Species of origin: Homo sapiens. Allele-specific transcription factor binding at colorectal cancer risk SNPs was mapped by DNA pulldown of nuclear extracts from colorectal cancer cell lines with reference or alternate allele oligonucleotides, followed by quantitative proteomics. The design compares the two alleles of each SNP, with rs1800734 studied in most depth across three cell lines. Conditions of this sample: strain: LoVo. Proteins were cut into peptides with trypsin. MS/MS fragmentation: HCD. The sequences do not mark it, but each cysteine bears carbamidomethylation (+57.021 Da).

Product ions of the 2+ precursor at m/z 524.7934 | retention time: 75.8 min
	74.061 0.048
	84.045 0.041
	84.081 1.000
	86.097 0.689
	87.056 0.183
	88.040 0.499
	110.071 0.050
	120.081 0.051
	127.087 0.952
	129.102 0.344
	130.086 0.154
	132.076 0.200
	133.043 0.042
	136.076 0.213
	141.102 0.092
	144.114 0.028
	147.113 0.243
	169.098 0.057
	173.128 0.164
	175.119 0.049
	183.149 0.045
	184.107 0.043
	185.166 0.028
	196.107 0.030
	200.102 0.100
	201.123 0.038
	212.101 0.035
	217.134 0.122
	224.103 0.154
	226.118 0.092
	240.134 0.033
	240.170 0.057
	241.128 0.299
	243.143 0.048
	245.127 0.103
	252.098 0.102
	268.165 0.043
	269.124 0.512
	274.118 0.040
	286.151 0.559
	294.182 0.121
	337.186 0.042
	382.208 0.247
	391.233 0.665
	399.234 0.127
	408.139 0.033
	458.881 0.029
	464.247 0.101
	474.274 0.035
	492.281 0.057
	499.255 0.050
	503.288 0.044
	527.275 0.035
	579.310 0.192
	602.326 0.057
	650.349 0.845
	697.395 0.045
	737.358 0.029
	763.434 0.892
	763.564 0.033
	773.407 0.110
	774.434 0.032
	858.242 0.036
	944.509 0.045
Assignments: 147.113 = y1+ +K | 294.182 = y2+ +F | 391.233 = y3+ +P | 492.281 = y4+ +T | 579.310 = y5+ +S | 650.349 = y6+ +A | 763.434 = y7+ +L | 286.151 = b2+ +(+43.01)-NK | 399.234 = b3+ +L | 129.102 = y1-H2O+ | 130.086 = y1-NH3+ | 474.274 = y4-H2O+ | 269.124 = b2-NH3+ | 382.208 = b3-NH3+ | 217.134 = int(PF-CO) | 245.127 = int(PF) | 74.061 = imm. T | 84.081 = imm. K-NH3 | 86.097 = imm. L/I | 87.056 = imm. N | 120.081 = imm. F
Best hit: (+43.01)-NKLASTPFK, probability 99%
Modifications: carbamylation on the N-terminus | Formula: C47H77N13O14 | Calculated monoisotopic mass: 1047.5713 Da | Error: +0.9 ppm | Matched intensity: 63% | Protein: Lamina-associated polypeptide 2, isoform alpha (TMPO, P42166) | Order taken from the database: N1-K2